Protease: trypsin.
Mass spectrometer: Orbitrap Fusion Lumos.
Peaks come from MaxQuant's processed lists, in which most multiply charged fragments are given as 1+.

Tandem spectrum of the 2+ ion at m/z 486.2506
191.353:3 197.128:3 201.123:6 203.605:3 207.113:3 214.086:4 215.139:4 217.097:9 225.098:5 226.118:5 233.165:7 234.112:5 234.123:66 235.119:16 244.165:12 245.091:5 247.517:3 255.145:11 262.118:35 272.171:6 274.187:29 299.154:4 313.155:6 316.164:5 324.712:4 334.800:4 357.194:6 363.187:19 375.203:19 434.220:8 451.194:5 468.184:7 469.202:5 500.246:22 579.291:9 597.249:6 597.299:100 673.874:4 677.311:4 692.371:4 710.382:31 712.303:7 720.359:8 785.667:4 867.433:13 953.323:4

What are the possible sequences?
NFLPHSEK, 0.99

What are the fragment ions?
- y5, 597.299
- a2, 234.123
- b2, 262.118
- y6, 710.382
- y4, 500.246
- y3, 363.187
- b3, 375.203
- PH internal, 235.119
- y5-H2O, 579.291
- b3-H2O, 357.194
- PHSE internal, 451.194
- HS internal, 225.098
- b2-NH3, 245.091
- y5^2, 299.154
- y6-H2O, 692.371

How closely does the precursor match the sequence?
The calculated value is m/z 486.2509, and the resulting error is -0.6 ppm.

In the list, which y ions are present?
y3, y4, y5 and y6.

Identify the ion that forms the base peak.
m/z 597.299: y5, the last 5 residues (PHSEK), charge 1+.

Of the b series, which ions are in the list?
b2 and b3.